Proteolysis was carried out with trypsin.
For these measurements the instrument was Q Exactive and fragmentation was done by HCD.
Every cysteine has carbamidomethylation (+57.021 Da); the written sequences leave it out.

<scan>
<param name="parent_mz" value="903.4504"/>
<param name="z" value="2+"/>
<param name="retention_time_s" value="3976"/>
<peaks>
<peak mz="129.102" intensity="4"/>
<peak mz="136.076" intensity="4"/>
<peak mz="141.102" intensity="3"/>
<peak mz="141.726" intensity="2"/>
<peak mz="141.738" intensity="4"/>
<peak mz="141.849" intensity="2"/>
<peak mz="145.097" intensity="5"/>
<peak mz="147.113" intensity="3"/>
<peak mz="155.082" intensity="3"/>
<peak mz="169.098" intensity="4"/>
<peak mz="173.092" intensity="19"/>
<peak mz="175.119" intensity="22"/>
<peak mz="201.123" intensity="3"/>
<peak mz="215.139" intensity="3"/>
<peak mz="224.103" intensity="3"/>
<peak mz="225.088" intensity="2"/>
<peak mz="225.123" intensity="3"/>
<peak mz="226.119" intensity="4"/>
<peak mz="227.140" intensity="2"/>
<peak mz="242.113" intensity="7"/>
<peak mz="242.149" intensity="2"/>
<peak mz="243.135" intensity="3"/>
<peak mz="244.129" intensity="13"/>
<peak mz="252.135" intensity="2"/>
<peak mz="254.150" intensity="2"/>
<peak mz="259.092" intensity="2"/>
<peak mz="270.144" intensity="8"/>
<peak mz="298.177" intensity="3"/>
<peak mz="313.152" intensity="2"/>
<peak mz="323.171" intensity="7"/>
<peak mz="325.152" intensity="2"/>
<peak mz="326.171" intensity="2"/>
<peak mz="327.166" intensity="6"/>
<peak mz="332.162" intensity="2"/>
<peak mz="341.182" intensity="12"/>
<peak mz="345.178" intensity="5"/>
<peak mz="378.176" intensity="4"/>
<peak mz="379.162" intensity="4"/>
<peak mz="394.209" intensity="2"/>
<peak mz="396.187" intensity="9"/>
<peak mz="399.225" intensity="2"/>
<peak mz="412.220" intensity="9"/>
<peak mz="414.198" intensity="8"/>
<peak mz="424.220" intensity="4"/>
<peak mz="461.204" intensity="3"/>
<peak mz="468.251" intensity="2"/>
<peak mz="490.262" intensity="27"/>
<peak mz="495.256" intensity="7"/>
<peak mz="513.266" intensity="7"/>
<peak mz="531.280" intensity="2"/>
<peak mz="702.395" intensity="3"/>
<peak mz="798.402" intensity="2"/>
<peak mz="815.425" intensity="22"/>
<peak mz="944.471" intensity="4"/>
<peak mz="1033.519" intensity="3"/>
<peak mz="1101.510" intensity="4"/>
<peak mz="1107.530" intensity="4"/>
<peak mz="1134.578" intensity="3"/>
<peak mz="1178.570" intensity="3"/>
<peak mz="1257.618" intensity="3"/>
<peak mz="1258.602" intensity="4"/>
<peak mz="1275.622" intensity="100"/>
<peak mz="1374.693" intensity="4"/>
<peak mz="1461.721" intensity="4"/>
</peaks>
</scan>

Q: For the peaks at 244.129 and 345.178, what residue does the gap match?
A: Subtraction gives 101.049, which matches the residue mass of threonine (T) (101.048).

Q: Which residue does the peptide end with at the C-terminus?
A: R = arginine.

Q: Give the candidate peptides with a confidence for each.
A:
#1 TAATSVPAYEPLDSLDR (very high, 99%)

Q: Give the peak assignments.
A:
ion	m/z
Imm-Y	136.076
int. PA-CO	141.102
a2	145.097
b2-H2O	155.082
int. PA	169.098
b2	173.092
y1	175.119
int. SL	201.123
b3-H2O	226.119
b3	244.129
int. PLD	326.171
b4-H2O	327.166
int. PAY	332.162
b4	345.178
b5-H2O	414.198
int. PAYE	461.204
y4	490.262
b6-H2O	513.266
b6	531.280
y7-NH3	798.402
y7	815.425
y8	944.471
y9	1107.530
y10	1178.570
y11-H2O	1257.618
y11-NH3	1258.602
y11	1275.622
y12	1374.693
y13	1461.721

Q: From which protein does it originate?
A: RNA-binding protein 15 (RBM15, Q96T37), residues 600 to 616.